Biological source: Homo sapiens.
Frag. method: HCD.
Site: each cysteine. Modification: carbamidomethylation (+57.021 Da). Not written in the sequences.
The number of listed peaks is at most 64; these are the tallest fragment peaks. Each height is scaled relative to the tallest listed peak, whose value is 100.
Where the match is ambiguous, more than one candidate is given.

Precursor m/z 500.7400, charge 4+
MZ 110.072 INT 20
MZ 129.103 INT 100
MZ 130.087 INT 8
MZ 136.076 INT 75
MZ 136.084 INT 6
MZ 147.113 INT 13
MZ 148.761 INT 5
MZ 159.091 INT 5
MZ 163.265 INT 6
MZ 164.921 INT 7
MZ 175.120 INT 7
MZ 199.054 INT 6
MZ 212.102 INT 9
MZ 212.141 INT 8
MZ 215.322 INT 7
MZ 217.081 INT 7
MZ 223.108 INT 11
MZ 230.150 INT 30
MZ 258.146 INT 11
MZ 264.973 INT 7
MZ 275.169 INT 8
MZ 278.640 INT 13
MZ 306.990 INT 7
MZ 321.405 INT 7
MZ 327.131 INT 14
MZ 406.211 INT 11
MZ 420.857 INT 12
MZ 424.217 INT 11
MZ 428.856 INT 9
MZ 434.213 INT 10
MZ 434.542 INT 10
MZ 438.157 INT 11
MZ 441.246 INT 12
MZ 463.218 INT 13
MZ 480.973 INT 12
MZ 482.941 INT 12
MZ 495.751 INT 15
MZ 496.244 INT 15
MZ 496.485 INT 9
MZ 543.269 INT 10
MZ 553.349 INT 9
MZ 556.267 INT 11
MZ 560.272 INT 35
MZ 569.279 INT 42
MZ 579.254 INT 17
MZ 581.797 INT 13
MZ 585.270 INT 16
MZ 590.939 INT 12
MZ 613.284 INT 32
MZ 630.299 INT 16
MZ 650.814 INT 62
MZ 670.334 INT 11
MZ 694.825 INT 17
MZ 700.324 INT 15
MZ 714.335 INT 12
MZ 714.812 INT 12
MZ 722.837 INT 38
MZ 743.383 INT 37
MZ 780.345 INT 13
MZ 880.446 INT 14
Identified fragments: 110.07 Imm-H, 129.10 y1-18, 130.09 y1-17, 136.08 Imm-Y, 147.11 y1, 212.10 internal-PN, 212.14 b2-18, 230.15 b2, 258.15 y2-17, 275.17 y2, 278.64 b5(2+), 327.13 internal-PND, 406.21 y3, 424.22 b4-17, 434.21 y10(3+), 441.25 b4, 463.22 y11(3+), 495.75 y8-18(2+), 496.24 precursor-18(4+), 496.49 precursor-17(4+), 543.27 y4, 556.27 b5, 560.27 y9-18(2+), 569.28 y9(2+), 590.94 y15(3+), 613.28 b6, 630.30 y5, 650.81 y10(2+), 700.32 b7, 714.34 y12-17(2+), 722.84 y12(2+), 743.38 y6, 780.35 y13(2+), 880.45 y7
ID: KTPNDGSYEQHISHMQK, probability 0.99
PTMs: none | Formula: C84H130N26O29S | Calculated mass: 1998.9218 Da | Explained intensity: 75% | Backbone bonds with an ion: 13 of 16 | Neutral mass: 1998.931 Da | Order not fixed by the main ion series: K1-T2, P3-N4, E9-Q10